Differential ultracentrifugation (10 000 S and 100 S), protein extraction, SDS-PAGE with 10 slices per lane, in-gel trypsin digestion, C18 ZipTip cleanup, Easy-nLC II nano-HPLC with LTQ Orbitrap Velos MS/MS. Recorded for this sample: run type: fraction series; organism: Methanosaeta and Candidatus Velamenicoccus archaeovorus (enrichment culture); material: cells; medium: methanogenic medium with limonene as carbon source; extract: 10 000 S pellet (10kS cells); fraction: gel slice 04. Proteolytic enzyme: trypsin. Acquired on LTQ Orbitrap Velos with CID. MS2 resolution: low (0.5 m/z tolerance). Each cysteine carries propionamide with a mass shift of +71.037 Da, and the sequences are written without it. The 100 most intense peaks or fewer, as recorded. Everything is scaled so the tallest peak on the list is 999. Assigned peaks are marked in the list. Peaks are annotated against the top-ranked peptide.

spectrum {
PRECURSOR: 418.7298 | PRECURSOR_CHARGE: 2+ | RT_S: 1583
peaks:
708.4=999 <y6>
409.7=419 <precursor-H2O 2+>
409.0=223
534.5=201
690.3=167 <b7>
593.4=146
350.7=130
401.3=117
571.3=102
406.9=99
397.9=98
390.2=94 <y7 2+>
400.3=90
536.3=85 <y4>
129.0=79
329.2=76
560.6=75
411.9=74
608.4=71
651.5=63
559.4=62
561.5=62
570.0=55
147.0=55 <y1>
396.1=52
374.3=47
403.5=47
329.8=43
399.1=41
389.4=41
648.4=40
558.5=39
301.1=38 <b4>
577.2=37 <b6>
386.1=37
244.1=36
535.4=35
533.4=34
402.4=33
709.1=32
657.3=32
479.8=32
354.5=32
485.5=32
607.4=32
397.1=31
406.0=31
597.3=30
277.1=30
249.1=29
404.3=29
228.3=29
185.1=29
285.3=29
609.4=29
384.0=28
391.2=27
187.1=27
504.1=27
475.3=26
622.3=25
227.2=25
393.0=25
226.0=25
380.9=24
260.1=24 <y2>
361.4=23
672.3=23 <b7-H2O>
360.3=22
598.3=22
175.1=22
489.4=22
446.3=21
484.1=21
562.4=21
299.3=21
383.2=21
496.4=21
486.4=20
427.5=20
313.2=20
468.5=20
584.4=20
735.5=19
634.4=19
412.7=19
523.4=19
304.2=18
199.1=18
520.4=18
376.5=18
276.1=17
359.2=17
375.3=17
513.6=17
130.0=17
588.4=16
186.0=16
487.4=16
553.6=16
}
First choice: GAGDIYIK (0.45); KGDEFLK (0.35)